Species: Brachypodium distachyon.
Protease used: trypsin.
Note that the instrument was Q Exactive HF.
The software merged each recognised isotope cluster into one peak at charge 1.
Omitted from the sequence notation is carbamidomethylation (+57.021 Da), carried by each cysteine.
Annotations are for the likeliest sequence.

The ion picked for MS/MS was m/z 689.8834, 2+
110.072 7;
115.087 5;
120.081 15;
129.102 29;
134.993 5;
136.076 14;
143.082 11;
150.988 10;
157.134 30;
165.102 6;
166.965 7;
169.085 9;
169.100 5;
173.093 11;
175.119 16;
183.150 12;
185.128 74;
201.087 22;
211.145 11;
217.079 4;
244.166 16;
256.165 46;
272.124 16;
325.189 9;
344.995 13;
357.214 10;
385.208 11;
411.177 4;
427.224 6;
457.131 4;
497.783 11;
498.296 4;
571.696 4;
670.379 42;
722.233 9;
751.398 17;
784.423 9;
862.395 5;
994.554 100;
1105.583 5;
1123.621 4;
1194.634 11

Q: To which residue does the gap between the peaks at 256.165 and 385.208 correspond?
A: The separation is 129.043, consistent with glutamate (E) at residue mass 129.043.

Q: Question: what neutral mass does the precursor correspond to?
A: 1377.752 Da = 2 × (m/z − 1.00728).

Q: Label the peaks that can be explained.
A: y2+ (244.166); y6+ (670.379); y7+ (784.423); y9+ (994.554); y9++ (497.783); y11+ (1194.634); b2+ (185.128); b3+ (256.165); b4+ (385.208); y1-H2O+ (129.102); y10-H2O+ (1105.583); a2+ (157.134); a4+ (357.214); int AA-CO (115.087); int AA (143.082); int AE-CO (173.093); int PL-CO (183.150); int AE (201.087); int PL (211.145); int AAE (272.124); int PLN (325.189)

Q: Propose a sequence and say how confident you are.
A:
1. IAAEPLNPSELPK (confidence 99%)

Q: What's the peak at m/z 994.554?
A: The ion observed at m/z 994.554 is y9+. It represents the last 9 residues (PLNPSELPK), charge 1+.